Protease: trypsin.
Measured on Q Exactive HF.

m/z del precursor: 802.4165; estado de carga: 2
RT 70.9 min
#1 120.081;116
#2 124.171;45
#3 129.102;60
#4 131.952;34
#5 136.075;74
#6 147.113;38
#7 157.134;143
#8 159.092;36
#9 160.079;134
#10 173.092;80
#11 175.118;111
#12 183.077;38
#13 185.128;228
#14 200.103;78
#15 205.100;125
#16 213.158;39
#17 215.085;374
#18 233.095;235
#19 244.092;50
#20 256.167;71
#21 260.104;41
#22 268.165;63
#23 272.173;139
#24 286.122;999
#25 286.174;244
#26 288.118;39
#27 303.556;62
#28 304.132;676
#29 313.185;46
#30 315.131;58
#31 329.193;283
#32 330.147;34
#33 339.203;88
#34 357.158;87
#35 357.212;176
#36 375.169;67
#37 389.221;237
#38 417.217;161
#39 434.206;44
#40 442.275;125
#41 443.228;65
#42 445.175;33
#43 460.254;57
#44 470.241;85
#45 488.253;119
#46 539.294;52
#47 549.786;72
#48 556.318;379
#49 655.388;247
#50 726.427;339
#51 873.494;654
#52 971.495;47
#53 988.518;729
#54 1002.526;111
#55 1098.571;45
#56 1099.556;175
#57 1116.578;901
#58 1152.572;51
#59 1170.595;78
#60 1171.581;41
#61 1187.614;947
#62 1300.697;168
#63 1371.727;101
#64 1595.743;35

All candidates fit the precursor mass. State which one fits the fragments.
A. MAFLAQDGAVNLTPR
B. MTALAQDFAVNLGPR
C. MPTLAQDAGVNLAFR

(B)
Matched b and y ions stand at 2 for A, 17 for B and 3 for C.

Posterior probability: 99%
Fragment assignments:
120.081: imm F
157.134: int(AL-CO)
173.092: int(TA)
175.118: y1
185.128: int(AL)
200.103: int(AQ)
205.100: a2
215.085: b2-H2O
233.095: b2
244.092: int(QD)
256.167: int(ALA)
268.165: int(LGP)
272.173: y2
286.122: b3-H2O
286.174: int(TAL)
304.132: b3
313.185: int(LAQ)
315.131: int(AQD)
329.193: y3
357.212: int(TALA)
389.221: a4
417.217: b4
442.275: y4
470.241: b5-H2O
488.253: b5
539.294: y5-NH3
549.786: y10-H2O++
556.318: y5
655.388: y6
726.427: y7
873.494: y8
971.495: y9-NH3
988.518: y9
1098.571: y10-H2O
1099.556: y10-NH3
1116.578: y10
1170.595: y11-NH3
1187.614: y11
1300.697: y12
1371.727: y13